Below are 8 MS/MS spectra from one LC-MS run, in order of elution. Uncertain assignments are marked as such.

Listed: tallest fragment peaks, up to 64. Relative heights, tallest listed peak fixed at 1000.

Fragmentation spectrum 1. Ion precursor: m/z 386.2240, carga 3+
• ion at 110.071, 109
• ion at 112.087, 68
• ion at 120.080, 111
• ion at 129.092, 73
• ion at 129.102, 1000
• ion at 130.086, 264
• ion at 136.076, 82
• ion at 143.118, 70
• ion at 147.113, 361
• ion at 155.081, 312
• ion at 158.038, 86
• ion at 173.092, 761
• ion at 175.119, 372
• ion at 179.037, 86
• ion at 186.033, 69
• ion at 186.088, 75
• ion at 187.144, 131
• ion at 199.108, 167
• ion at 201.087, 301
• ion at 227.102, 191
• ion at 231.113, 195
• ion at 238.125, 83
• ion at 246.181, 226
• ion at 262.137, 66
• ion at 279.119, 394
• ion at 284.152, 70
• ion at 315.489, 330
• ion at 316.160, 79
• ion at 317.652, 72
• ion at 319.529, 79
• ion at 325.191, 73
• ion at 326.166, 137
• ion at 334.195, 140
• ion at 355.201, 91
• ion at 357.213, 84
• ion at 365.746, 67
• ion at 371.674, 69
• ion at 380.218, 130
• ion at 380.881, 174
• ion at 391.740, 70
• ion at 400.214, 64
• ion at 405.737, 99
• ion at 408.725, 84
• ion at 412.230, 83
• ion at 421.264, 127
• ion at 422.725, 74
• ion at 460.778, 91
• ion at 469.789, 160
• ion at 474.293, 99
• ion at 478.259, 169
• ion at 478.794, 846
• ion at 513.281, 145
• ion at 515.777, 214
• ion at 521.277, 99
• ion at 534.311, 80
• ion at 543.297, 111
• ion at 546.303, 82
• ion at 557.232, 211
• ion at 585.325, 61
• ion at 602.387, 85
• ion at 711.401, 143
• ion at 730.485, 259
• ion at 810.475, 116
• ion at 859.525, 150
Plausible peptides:
1. AEPEKKVEVK - 99%
PTMs: none
Bonds covered: 7 of 9
Precursor neutral mass: 1155.650 Da
Stretches of unproven order: A1-E2, V7-E8
Peaks accounted for:
• ion at 110.071, 109 "n/a"
• ion at 112.087, 68 "n/a"
• ion at 120.080, 111 "n/a"
• ion at 129.092, 73 "n/a"
• ion at 129.102, 1000 "y1-H2O"
• ion at 130.086, 264 "y1-NH3"
• ion at 136.076, 82 "n/a"
• ion at 143.118, 70 "n/a"
• ion at 147.113, 361 "y1"
• ion at 155.081, 312 "n/a"
• ion at 158.038, 86 "n/a"
• ion at 173.092, 761 "a2"
• ion at 175.119, 372 "n/a"
• ion at 179.037, 86 "n/a"
• ion at 186.033, 69 "n/a"
• ion at 186.088, 75 "n/a"
• ion at 187.144, 131 "n/a"
• ion at 199.108, 167 "n/a"
• ion at 201.087, 301 "b2"
• ion at 227.102, 191 "n/a"
• ion at 231.113, 195 "n/a"
• ion at 238.125, 83 "n/a"
• ion at 246.181, 226 "y2"
• ion at 262.137, 66 "n/a"
• ion at 279.119, 394 "n/a"
• ion at 284.152, 70 "n/a"
• ion at 315.489, 330 "n/a"
• ion at 316.160, 79 "n/a"
• ion at 317.652, 72 "n/a"
• ion at 319.529, 79 "y8+++"
• ion at 325.191, 73 "n/a"
• ion at 326.166, 137 "n/a"
• ion at 334.195, 140 "n/a"
• ion at 355.201, 91 "internal PEK"
• ion at 357.213, 84 "y3-H2O"
• ion at 365.746, 67 "y6++"
• ion at 371.674, 69 "n/a"
• ion at 380.218, 130 "precursor-H2O+++"
• ion at 380.881, 174 "n/a"
• ion at 391.740, 70 "n/a"
• ion at 400.214, 64 "n/a"
• ion at 405.737, 99 "n/a"
• ion at 408.725, 84 "n/a"
• ion at 412.230, 83 "n/a"
• ion at 421.264, 127 "y7-H2O++"
• ion at 422.725, 74 "n/a"
• ion at 460.778, 91 "n/a"
• ion at 469.789, 160 "y8-H2O++"
• ion at 474.293, 99 "y4"
• ion at 478.259, 169 "n/a"
• ion at 478.794, 846 "y8++"
• ion at 513.281, 145 "n/a"
• ion at 515.777, 214 "n/a"
• ion at 521.277, 99 "n/a"
• ion at 534.311, 80 "y9-H2O++"
• ion at 543.297, 111 "n/a"
• ion at 546.303, 82 "n/a"
• ion at 557.232, 211 "n/a"
• ion at 585.325, 61 "n/a"
• ion at 602.387, 85 "y5"
• ion at 711.401, 143 "internal PEKKVE"
• ion at 730.485, 259 "y6"
• ion at 810.475, 116 "n/a"
• ion at 859.525, 150 "y7"

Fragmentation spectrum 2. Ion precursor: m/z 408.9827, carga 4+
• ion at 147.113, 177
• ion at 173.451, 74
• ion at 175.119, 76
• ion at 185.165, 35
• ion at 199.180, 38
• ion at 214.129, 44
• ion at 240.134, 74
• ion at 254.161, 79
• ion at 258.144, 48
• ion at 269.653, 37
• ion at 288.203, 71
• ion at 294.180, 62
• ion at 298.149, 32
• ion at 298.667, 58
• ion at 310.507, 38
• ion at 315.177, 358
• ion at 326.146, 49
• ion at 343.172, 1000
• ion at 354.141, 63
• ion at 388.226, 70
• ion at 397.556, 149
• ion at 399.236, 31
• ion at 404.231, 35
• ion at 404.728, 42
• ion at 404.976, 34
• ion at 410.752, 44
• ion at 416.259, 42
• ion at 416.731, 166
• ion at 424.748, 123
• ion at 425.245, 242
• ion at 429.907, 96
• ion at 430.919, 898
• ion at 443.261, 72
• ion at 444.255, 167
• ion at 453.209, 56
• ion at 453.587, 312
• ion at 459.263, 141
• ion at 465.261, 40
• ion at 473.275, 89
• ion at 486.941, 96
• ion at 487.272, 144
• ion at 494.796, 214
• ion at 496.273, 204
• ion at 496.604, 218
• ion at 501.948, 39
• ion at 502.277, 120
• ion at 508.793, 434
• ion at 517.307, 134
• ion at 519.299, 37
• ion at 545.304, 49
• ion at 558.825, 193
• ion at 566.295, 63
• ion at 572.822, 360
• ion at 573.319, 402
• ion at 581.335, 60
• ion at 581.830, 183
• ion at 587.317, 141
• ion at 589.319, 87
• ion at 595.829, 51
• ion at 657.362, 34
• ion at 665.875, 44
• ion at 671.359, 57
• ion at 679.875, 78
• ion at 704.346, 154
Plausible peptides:
1. RGEPRPRPPFPAQK - 99%
PTMs: none
Bonds covered: 8 of 13
Precursor neutral mass: 1631.902 Da
Stretches of unproven order: R1-G2, P4-R5, P6-R7, P8-F10
Peaks accounted for:
• ion at 147.113, 177 "y1"
• ion at 173.451, 74 "n/a"
• ion at 175.119, 76 "n/a"
• ion at 185.165, 35 "n/a"
• ion at 199.180, 38 "n/a"
• ion at 214.129, 44 "b2"
• ion at 240.134, 74 "n/a"
• ion at 254.161, 79 "internal PR"
• ion at 258.144, 48 "y2-NH3"
• ion at 269.653, 37 "n/a"
• ion at 288.203, 71 "n/a"
• ion at 294.180, 62 "n/a"
• ion at 298.149, 32 "n/a"
• ion at 298.667, 58 "b5++"
• ion at 310.507, 38 "n/a"
• ion at 315.177, 358 "a3"
• ion at 326.146, 49 "b3-NH3"
• ion at 343.172, 1000 "b3"
• ion at 354.141, 63 "n/a"
• ion at 388.226, 70 "n/a"
• ion at 397.556, 149 "b10+++"
• ion at 399.236, 31 "n/a"
• ion at 404.231, 35 "n/a"
• ion at 404.728, 42 "precursor-NH3++++"
• ion at 404.976, 34 "precursor-NH3++++ M+1"
• ion at 410.752, 44 "n/a"
• ion at 416.259, 42 "n/a"
• ion at 416.731, 166 "b7-NH3++"
• ion at 424.748, 123 "n/a"
• ion at 425.245, 242 "b7++"
• ion at 429.907, 96 "b11+++"
• ion at 430.919, 898 "y11+++"
• ion at 443.261, 72 "y4"
• ion at 444.255, 167 "n/a"
• ion at 453.209, 56 "n/a"
• ion at 453.587, 312 "b12+++"
• ion at 459.263, 141 "n/a"
• ion at 465.261, 40 "b8-NH3++"
• ion at 473.275, 89 "n/a"
• ion at 486.941, 96 "n/a"
• ion at 487.272, 144 "n/a"
• ion at 494.796, 214 "n/a"
• ion at 496.273, 204 "b13+++"
• ion at 496.604, 218 "b13+++ M+1"
• ion at 501.948, 39 "n/a"
• ion at 502.277, 120 "n/a"
• ion at 508.793, 434 "n/a"
• ion at 517.307, 134 "n/a"
• ion at 519.299, 37 "y9++"
• ion at 545.304, 49 "n/a"
• ion at 558.825, 193 "n/a"
• ion at 566.295, 63 "n/a"
• ion at 572.822, 360 "n/a"
• ion at 573.319, 402 "n/a"
• ion at 581.335, 60 "n/a"
• ion at 581.830, 183 "n/a"
• ion at 587.317, 141 "b10-NH3++"
• ion at 589.319, 87 "n/a"
• ion at 595.829, 51 "b10++"
• ion at 657.362, 34 "n/a"
• ion at 665.875, 44 "n/a"
• ion at 671.359, 57 "b12-NH3++"
• ion at 679.875, 78 "b12++"
• ion at 704.346, 154 "n/a"

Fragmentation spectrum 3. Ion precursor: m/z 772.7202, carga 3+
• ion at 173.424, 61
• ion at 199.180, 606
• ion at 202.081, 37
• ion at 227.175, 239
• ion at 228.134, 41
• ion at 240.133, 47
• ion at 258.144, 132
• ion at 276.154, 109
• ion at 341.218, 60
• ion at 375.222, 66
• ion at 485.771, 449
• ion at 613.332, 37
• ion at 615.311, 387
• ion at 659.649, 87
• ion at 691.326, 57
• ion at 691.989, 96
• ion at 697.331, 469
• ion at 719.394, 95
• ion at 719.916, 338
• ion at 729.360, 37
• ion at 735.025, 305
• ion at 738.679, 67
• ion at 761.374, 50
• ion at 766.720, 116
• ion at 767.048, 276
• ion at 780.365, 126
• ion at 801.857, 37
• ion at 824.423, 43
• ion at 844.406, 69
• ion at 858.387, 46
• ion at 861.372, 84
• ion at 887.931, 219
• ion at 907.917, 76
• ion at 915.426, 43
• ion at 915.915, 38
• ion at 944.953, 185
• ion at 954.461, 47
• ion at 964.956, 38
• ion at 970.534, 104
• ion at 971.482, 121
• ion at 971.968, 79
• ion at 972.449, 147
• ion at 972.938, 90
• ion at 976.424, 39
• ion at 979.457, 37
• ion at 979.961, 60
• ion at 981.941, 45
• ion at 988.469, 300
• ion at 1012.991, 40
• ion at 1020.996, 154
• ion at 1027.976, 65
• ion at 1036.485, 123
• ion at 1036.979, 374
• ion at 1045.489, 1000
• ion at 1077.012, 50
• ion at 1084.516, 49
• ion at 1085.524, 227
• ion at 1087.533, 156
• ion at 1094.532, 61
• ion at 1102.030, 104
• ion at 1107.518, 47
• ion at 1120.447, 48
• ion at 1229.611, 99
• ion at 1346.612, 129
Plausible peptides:
1. IINSNSKNTDGSDYRYLVEK - 99%
PTMs: none
Bonds covered: 11 of 19
Precursor neutral mass: 2315.139 Da
Stretches of unproven order: S6-K7, N8-D10, G11-D13, Y14-L17
Peaks accounted for:
• ion at 173.424, 61 "n/a"
• ion at 199.180, 606 "a2"
• ion at 202.081, 37 "internal NS"
• ion at 227.175, 239 "b2"
• ion at 228.134, 41 "internal IN"
• ion at 240.133, 47 "n/a"
• ion at 258.144, 132 "y2-H2O"
• ion at 276.154, 109 "y2"
• ion at 341.218, 60 "b3"
• ion at 375.222, 66 "y3"
• ion at 485.771, 449 "y7++"
• ion at 613.332, 37 "n/a"
• ion at 615.311, 387 "y10++"
• ion at 659.649, 87 "n/a"
• ion at 691.326, 57 "n/a"
• ion at 691.989, 96 "n/a"
• ion at 697.331, 469 "y18+++"
• ion at 719.394, 95 "n/a"
• ion at 719.916, 338 "n/a"
• ion at 729.360, 37 "n/a"
• ion at 735.025, 305 "y19+++"
• ion at 738.679, 67 "n/a"
• ion at 761.374, 50 "n/a"
• ion at 766.720, 116 "precursor-H2O+++"
• ion at 767.048, 276 "precursor-NH3+++"
• ion at 780.365, 126 "y13++"
• ion at 801.857, 37 "n/a"
• ion at 824.423, 43 "n/a"
• ion at 844.406, 69 "n/a"
• ion at 858.387, 46 "n/a"
• ion at 861.372, 84 "n/a"
• ion at 887.931, 219 "y15++"
• ion at 907.917, 76 "n/a"
• ion at 915.426, 43 "n/a"
• ion at 915.915, 38 "n/a"
• ion at 944.953, 185 "y16++"
• ion at 954.461, 47 "n/a"
• ion at 964.956, 38 "n/a"
• ion at 970.534, 104 "y7"
• ion at 971.482, 121 "n/a"
• ion at 971.968, 79 "n/a"
• ion at 972.449, 147 "n/a"
• ion at 972.938, 90 "n/a"
• ion at 976.424, 39 "n/a"
• ion at 979.457, 37 "y17-H2O++"
• ion at 979.961, 60 "y17-NH3++"
• ion at 981.941, 45 "n/a"
• ion at 988.469, 300 "y17++"
• ion at 1012.991, 40 "n/a"
• ion at 1020.996, 154 "b18++"
• ion at 1027.976, 65 "n/a"
• ion at 1036.485, 123 "y18-H2O++"
• ion at 1036.979, 374 "y18-NH3++"
• ion at 1045.489, 1000 "y18++"
• ion at 1077.012, 50 "b19-NH3++"
• ion at 1084.516, 49 "n/a"
• ion at 1085.524, 227 "b19++"
• ion at 1087.533, 156 "b10"
• ion at 1094.532, 61 "n/a"
• ion at 1102.030, 104 "y19++"
• ion at 1107.518, 47 "n/a"
• ion at 1120.447, 48 "n/a"
• ion at 1229.611, 99 "y10"
• ion at 1346.612, 129 "b13"

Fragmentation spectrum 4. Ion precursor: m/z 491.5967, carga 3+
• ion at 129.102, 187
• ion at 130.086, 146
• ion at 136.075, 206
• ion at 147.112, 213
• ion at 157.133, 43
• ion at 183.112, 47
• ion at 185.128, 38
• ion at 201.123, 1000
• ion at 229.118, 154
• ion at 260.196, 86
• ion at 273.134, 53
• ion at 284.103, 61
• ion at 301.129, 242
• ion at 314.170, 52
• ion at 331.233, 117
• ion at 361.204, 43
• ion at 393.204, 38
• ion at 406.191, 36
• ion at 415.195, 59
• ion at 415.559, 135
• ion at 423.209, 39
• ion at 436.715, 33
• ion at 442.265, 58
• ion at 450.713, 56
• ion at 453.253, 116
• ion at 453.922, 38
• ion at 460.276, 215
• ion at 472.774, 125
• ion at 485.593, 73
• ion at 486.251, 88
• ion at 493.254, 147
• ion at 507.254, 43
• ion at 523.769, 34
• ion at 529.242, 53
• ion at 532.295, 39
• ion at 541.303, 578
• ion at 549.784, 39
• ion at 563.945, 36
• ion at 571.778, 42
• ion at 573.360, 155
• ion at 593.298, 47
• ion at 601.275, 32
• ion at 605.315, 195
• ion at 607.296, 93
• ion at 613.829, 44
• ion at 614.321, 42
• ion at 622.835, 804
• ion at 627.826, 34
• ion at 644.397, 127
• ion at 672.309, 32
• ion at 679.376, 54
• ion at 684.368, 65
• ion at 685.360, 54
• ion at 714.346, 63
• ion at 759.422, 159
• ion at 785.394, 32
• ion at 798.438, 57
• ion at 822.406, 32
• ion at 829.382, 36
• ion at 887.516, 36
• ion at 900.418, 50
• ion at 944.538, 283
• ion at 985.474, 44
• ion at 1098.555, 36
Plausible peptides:
1. DLYHGKDALEALK - 50%
2. DLYHGKDAIEALK - 50%
I/L variants: identical fragment masses.
Precursor neutral mass: 1471.768 Da
Peaks accounted for (best match):
• ion at 129.102, 187 "y1-H2O"
• ion at 130.086, 146 "y1-NH3"
• ion at 136.075, 206 "Y immonium"
• ion at 147.112, 213 "y1"
• ion at 157.133, 43 "internal AL-CO"
• ion at 183.112, 47 "n/a"
• ion at 185.128, 38 "internal AL"
• ion at 201.123, 1000 "a2"
• ion at 229.118, 154 "b2"
• ion at 260.196, 86 "y2"
• ion at 273.134, 53 "internal YH-CO"
• ion at 284.103, 61 "n/a"
• ion at 301.129, 242 "internal YH"
• ion at 314.170, 52 "internal ALE"
• ion at 331.233, 117 "y3"
• ion at 361.204, 43 "y10+++"
• ion at 393.204, 38 "n/a"
• ion at 406.191, 36 "b7-H2O++"
• ion at 415.195, 59 "b7++"
• ion at 415.559, 135 "y11+++"
• ion at 423.209, 39 "n/a"
• ion at 436.715, 33 "n/a"
• ion at 442.265, 58 "y4-H2O"
• ion at 450.713, 56 "b8++"
• ion at 453.253, 116 "y12+++"
• ion at 453.922, 38 "n/a"
• ion at 460.276, 215 "y4"
• ion at 472.774, 125 "y9++"
• ion at 485.593, 73 "precursor-H2O+++"
• ion at 486.251, 88 "n/a"
• ion at 493.254, 147 "n/a"
• ion at 507.254, 43 "b9++"
• ion at 523.769, 34 "n/a"
• ion at 529.242, 53 "b4"
• ion at 532.295, 39 "y10-H2O++"
• ion at 541.303, 578 "y10++"
• ion at 549.784, 39 "n/a"
• ion at 563.945, 36 "n/a"
• ion at 571.778, 42 "b10++"
• ion at 573.360, 155 "y5"
• ion at 593.298, 47 "n/a"
• ion at 601.275, 32 "n/a"
• ion at 605.315, 195 "n/a"
• ion at 607.296, 93 "b11++"
• ion at 613.829, 44 "y11-H2O++"
• ion at 614.321, 42 "y11-NH3++"
• ion at 622.835, 804 "y11++"
• ion at 627.826, 34 "n/a"
• ion at 644.397, 127 "y6"
• ion at 672.309, 32 "n/a"
• ion at 679.376, 54 "y12++"
• ion at 684.368, 65 "n/a"
• ion at 685.360, 54 "n/a"
• ion at 714.346, 63 "n/a"
• ion at 759.422, 159 "y7"
• ion at 785.394, 32 "n/a"
• ion at 798.438, 57 "n/a"
• ion at 822.406, 32 "n/a"
• ion at 829.382, 36 "b7"
• ion at 887.516, 36 "y8"
• ion at 900.418, 50 "b8"
• ion at 944.538, 283 "y9"
• ion at 985.474, 44 "n/a"
• ion at 1098.555, 36 "n/a"

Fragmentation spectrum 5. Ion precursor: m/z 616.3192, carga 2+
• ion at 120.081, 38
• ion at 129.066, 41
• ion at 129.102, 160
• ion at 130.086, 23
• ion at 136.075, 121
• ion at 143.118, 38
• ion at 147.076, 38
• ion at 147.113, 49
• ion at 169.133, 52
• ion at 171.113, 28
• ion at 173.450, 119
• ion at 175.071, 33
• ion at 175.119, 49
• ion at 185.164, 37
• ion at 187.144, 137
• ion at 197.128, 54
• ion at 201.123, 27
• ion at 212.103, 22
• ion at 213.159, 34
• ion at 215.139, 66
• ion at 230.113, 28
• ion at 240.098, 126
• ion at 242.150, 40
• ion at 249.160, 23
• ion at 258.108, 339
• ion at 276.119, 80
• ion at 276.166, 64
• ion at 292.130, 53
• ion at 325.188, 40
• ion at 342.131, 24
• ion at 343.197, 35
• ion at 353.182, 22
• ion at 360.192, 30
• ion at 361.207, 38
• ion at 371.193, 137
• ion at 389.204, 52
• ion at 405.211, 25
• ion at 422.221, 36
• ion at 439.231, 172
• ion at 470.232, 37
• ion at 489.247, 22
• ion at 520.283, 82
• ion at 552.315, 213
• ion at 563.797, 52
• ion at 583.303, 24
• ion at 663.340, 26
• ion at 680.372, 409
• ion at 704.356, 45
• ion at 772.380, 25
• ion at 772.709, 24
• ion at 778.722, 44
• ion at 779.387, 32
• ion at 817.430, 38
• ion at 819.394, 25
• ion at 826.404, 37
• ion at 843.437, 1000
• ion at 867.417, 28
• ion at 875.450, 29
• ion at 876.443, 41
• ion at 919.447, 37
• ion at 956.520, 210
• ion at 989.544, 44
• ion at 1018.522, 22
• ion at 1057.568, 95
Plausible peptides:
1. SSTIYQIYTR - 99%
PTMs: none
Bonds covered: 8 of 9
Precursor neutral mass: 1230.624 Da
Stretches of unproven order: none
Peaks accounted for:
• ion at 120.081, 38 "n/a"
• ion at 129.066, 41 "n/a"
• ion at 129.102, 160 "n/a"
• ion at 130.086, 23 "n/a"
• ion at 136.075, 121 "Y immonium"
• ion at 143.118, 38 "n/a"
• ion at 147.076, 38 "a2"
• ion at 147.113, 49 "n/a"
• ion at 169.133, 52 "n/a"
• ion at 171.113, 28 "n/a"
• ion at 173.450, 119 "n/a"
• ion at 175.071, 33 "b2"
• ion at 175.119, 49 "y1"
• ion at 185.164, 37 "n/a"
• ion at 187.144, 137 "internal TI-CO"
• ion at 197.128, 54 "internal TI-H2O"
• ion at 201.123, 27 "n/a"
• ion at 212.103, 22 "n/a"
• ion at 213.159, 34 "n/a"
• ion at 215.139, 66 "internal TI"
• ion at 230.113, 28 "n/a"
• ion at 240.098, 126 "n/a"
• ion at 242.150, 40 "internal QI"
• ion at 249.160, 23 "n/a"
• ion at 258.108, 339 "b3-H2O"
• ion at 276.119, 80 "b3"
• ion at 276.166, 64 "y2"
• ion at 292.130, 53 "internal YQ"
• ion at 325.188, 40 "n/a"
• ion at 342.131, 24 "n/a"
• ion at 343.197, 35 "n/a"
• ion at 353.182, 22 "n/a"
• ion at 360.192, 30 "n/a"
• ion at 361.207, 38 "a4"
• ion at 371.193, 137 "b4-H2O"
• ion at 389.204, 52 "b4"
• ion at 405.211, 25 "internal IYQ"
• ion at 422.221, 36 "y6++"
• ion at 439.231, 172 "y3"
• ion at 470.232, 37 "n/a"
• ion at 489.247, 22 "n/a"
• ion at 520.283, 82 "y8-H2O++"
• ion at 552.315, 213 "y4"
• ion at 563.797, 52 "y9-H2O++"
• ion at 583.303, 24 "n/a"
• ion at 663.340, 26 "y5-NH3"
• ion at 680.372, 409 "y5"
• ion at 704.356, 45 "n/a"
• ion at 772.380, 25 "n/a"
• ion at 772.709, 24 "n/a"
• ion at 778.722, 44 "n/a"
• ion at 779.387, 32 "n/a"
• ion at 817.430, 38 "n/a"
• ion at 819.394, 25 "n/a"
• ion at 826.404, 37 "y6-NH3"
• ion at 843.437, 1000 "y6"
• ion at 867.417, 28 "n/a"
• ion at 875.450, 29 "n/a"
• ion at 876.443, 41 "n/a"
• ion at 919.447, 37 "n/a"
• ion at 956.520, 210 "y7"
• ion at 989.544, 44 "n/a"
• ion at 1018.522, 22 "n/a"
• ion at 1057.568, 95 "y8"

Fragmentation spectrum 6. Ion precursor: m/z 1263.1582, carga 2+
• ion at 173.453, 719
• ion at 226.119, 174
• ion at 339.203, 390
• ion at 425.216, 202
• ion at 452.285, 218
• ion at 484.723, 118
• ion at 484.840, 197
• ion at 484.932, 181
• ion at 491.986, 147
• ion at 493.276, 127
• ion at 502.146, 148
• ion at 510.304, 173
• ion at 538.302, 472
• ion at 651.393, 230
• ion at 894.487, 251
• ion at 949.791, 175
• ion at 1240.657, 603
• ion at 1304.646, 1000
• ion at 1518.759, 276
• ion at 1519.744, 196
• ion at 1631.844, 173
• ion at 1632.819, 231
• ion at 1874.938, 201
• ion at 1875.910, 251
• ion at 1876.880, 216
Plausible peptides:
1. AGAPAGIIGWIDVPSLELTNEVM(ox)R - 90%
PTMs: oxidation on M23
Bonds covered: 6 of 23
Precursor neutral mass: 2524.302 Da
Stretches of unproven order: A1-G6, G9-W10, D12-V13, P14-R24
Peaks accounted for:
• ion at 173.453, 719 "n/a"
• ion at 226.119, 174 "internal GAP"
• ion at 339.203, 390 "internal PAGI"
• ion at 425.216, 202 "b6"
• ion at 452.285, 218 "n/a"
• ion at 484.723, 118 "n/a"
• ion at 484.840, 197 "n/a"
• ion at 484.932, 181 "n/a"
• ion at 491.986, 147 "n/a"
• ion at 493.276, 127 "n/a"
• ion at 502.146, 148 "n/a"
• ion at 510.304, 173 "a7"
• ion at 538.302, 472 "b7"
• ion at 651.393, 230 "b8"
• ion at 894.487, 251 "b10"
• ion at 949.791, 175 "n/a"
• ion at 1240.657, 603 "y11-CH4SO"
• ion at 1304.646, 1000 "y11"
• ion at 1518.759, 276 "y13"
• ion at 1519.744, 196 "n/a"
• ion at 1631.844, 173 "y14"
• ion at 1632.819, 231 "n/a"
• ion at 1874.938, 201 "y16"
• ion at 1875.910, 251 "n/a"
• ion at 1876.880, 216 "n/a"

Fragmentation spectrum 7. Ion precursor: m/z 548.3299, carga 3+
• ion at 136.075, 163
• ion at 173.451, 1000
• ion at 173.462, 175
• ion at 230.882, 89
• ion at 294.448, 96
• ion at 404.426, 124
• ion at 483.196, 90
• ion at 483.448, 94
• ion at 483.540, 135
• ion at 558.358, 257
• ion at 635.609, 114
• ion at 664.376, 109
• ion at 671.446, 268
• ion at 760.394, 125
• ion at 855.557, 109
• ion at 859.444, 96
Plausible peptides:
1. TSSLLGASAALLLNAIK - 90%
PTMs: none
Bonds covered: 4 of 16
Precursor neutral mass: 1641.968 Da
Stretches of unproven order: T1-A9, L13-K17
Peaks accounted for:
• ion at 136.075, 163 "n/a"
• ion at 173.451, 1000 "n/a"
• ion at 173.462, 175 "n/a"
• ion at 230.882, 89 "n/a"
• ion at 294.448, 96 "n/a"
• ion at 404.426, 124 "n/a"
• ion at 483.196, 90 "n/a"
• ion at 483.448, 94 "n/a"
• ion at 483.540, 135 "n/a"
• ion at 558.358, 257 "y5"
• ion at 635.609, 114 "n/a"
• ion at 664.376, 109 "n/a"
• ion at 671.446, 268 "y6"
• ion at 760.394, 125 "n/a"
• ion at 855.557, 109 "y8"
• ion at 859.444, 96 "b10"

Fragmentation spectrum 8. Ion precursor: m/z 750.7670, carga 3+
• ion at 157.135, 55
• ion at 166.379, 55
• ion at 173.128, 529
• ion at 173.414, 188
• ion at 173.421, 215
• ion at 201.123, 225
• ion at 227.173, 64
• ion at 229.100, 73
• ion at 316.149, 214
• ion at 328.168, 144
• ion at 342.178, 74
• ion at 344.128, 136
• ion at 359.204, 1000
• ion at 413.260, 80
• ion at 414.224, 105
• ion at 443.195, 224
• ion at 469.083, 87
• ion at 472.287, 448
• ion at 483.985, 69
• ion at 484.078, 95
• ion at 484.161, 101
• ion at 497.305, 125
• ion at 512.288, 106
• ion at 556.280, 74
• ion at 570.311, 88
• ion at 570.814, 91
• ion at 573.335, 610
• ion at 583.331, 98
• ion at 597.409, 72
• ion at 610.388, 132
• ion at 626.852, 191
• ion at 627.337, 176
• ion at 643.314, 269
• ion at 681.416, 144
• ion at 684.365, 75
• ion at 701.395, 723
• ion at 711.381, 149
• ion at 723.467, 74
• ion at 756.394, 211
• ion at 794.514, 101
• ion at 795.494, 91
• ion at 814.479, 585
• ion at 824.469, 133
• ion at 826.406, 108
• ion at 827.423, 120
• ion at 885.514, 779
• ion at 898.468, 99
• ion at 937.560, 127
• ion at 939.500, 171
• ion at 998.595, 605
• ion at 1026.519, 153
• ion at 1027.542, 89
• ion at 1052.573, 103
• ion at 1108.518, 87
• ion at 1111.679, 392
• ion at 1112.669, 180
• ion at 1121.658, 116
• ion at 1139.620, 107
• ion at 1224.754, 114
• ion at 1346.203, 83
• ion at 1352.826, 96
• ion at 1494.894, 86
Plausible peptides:
1. TVDPMVIAAQIILALQTIPSR - 99%
PTMs: none
Bonds covered: 15 of 20
Precursor neutral mass: 2249.279 Da
Stretches of unproven order: T1-V2, P4-V6, P19-R21
Peaks accounted for:
• ion at 157.135, 55 "n/a"
• ion at 166.379, 55 "n/a"
• ion at 173.128, 529 "a2"
• ion at 173.414, 188 "n/a"
• ion at 173.421, 215 "n/a"
• ion at 201.123, 225 "b2"
• ion at 227.173, 64 "internal II"
• ion at 229.100, 73 "internal PM"
• ion at 316.149, 214 "b3"
• ion at 328.168, 144 "internal PMV"
• ion at 342.178, 74 "y3-NH3"
• ion at 344.128, 136 "internal DPM"
• ion at 359.204, 1000 "y3"
• ion at 413.260, 80 "n/a"
• ion at 414.224, 105 "n/a"
• ion at 443.195, 224 "internal VDPM"
• ion at 469.083, 87 "n/a"
• ion at 472.287, 448 "y4"
• ion at 483.985, 69 "n/a"
• ion at 484.078, 95 "n/a"
• ion at 484.161, 101 "n/a"
• ion at 497.305, 125 "n/a"
• ion at 512.288, 106 "internal PMVIA"
• ion at 556.280, 74 "n/a"
• ion at 570.311, 88 "n/a"
• ion at 570.814, 91 "n/a"
• ion at 573.335, 610 "y5"
• ion at 583.331, 98 "n/a"
• ion at 597.409, 72 "n/a"
• ion at 610.388, 132 "n/a"
• ion at 626.852, 191 "n/a"
• ion at 627.337, 176 "n/a"
• ion at 643.314, 269 "b6"
• ion at 681.416, 144 "n/a"
• ion at 684.365, 75 "y6-NH3"
• ion at 701.395, 723 "y6"
• ion at 711.381, 149 "n/a"
• ion at 723.467, 74 "n/a"
• ion at 756.394, 211 "b7"
• ion at 794.514, 101 "n/a"
• ion at 795.494, 91 "y15-H2O++"
• ion at 814.479, 585 "y7"
• ion at 824.469, 133 "n/a"
• ion at 826.406, 108 "n/a"
• ion at 827.423, 120 "b8"
• ion at 885.514, 779 "y8"
• ion at 898.468, 99 "b9"
• ion at 937.560, 127 "n/a"
• ion at 939.500, 171 "n/a"
• ion at 998.595, 605 "y9"
• ion at 1026.519, 153 "b10"
• ion at 1027.542, 89 "n/a"
• ion at 1052.573, 103 "n/a"
• ion at 1108.518, 87 "n/a"
• ion at 1111.679, 392 "y10"
• ion at 1112.669, 180 "n/a"
• ion at 1121.658, 116 "n/a"
• ion at 1139.620, 107 "b11"
• ion at 1224.754, 114 "y11"
• ion at 1346.203, 83 "n/a"
• ion at 1352.826, 96 "y12"
• ion at 1494.894, 86 "y14"

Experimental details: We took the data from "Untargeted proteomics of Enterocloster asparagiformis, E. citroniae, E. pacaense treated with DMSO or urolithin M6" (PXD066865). Recorded for this sample: material: cell lysate; treatment: vehicle (DMSO); time: 4 h. Protease used: trypsin. The data come from Orbitrap Fusion.